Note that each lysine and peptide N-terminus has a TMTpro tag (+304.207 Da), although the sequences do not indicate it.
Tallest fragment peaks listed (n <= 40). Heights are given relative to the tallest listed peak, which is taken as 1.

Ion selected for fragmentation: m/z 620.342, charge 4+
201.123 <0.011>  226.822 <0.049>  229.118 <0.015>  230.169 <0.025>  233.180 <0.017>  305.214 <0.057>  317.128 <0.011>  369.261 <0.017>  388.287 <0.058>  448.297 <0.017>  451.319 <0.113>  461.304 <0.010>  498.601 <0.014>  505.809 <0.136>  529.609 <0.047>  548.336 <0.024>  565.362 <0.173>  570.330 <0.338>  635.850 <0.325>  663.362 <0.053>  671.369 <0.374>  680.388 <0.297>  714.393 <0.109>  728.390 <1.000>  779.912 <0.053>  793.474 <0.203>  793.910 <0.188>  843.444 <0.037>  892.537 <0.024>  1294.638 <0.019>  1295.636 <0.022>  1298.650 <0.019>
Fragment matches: int ID-CO (201.123), int ID (229.118), tag ion (305.214), int MAN (317.128), b1++ (369.261), b3++ (448.297), y1 (451.319), b4++ (505.809), y2-NH3 (548.336), y2 (565.362), b5++ (570.330), b6++ (635.850), y3-NH3 (663.362), b7++ (671.369), y3 (680.388), b8++ (728.390), y4 (793.474), b9++ (793.910), b10++ (843.444), y5 (892.537)
Peptide: KGTDEMANMVIDNK - 0.99
Molecular formula: C87[13C]21H183N21[15N]6O33S2 | Calculated monoisotopic mass: 2477.3440 Da | Bonds covered: 12 of 13 | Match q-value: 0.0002 | Source protein: NADH-quinone oxidoreductase subunit C/D (nuoC, Q6MIR5) | Position in protein: 350-363 | Taxon: Bdellovibrio bacteriovorus | Precursor neutral mass: 2477.339 Da

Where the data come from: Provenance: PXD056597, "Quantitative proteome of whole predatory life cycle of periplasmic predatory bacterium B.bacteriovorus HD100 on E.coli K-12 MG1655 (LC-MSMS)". The sample was prepared from Bdellovibrio bacteriovorus HD100. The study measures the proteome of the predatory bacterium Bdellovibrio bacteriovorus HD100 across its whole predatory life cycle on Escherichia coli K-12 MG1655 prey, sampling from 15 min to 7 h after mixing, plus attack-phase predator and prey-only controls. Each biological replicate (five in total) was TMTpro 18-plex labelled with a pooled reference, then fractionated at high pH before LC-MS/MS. The sample: strain: HD100 and K-12 MG1655; material: cell pellet; genotype: wild type; medium: Ca/HEPES buffer. Proteins were digested with trypsin. Spectra from Orbitrap Fusion Lumos.